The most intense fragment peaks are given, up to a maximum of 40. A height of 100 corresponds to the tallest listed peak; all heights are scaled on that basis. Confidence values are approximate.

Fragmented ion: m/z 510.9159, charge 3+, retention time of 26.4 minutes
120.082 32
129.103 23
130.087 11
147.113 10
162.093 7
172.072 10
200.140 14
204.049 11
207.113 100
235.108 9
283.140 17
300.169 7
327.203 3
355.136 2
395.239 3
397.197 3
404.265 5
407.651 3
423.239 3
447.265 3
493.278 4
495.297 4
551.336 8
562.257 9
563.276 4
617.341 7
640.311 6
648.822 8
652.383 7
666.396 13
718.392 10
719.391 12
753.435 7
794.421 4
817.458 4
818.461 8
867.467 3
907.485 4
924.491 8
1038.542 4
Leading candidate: SFGNSNGNTTFTRK, 99%
Molecular formula: C64H99N21O23
Calculated mass: 1529.7223 Da
Mass error: +2.4 ppm
Intensity explained: 62%
Cleavages seen: 9 of 13
Protein match: FoP domain-containing protein, putative (PF3D7_0519700, C0H4F1)
Protein positions: 94-107
Measured neutral mass: 1529.726 Da
Stretches of unproven order: S1-F2, G3-S5, T12-R13
Explained peaks: 147.113 -> y1, 404.265 -> y3, 551.336 -> y4, 652.383 -> y5, 753.435 -> y6, 867.467 -> y7, 924.491 -> y8, 1038.542 -> y9, 648.822 -> y12(2+), 235.108 -> b2, 129.103 -> y1-H2O, 130.087 -> y1-NH3, 907.485 -> y8-NH3, 640.311 -> y12-NH3(2+), 207.113 -> a2, 172.072 -> int GN, 120.082 -> immonium F

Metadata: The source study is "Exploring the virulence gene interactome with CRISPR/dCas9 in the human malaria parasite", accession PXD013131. This sample is of Plasmodium falciparum 3D7 origin. The study identifies proteins associated with var virulence gene regulatory elements in Plasmodium falciparum by targeting a tagged, catalytically inactive Cas9 to var promoters or introns, cross-linking, and immunoprecipitating chromatin for label-free proteomics. A non-targeted dCas9 strain served as background control, with replicate immunoprecipitations per strain. Recorded for this sample: strain: 3D7. The protease used was trypsin. Peptides were fragmented with HCD and the spectra were recorded on Q Exactive HF-X.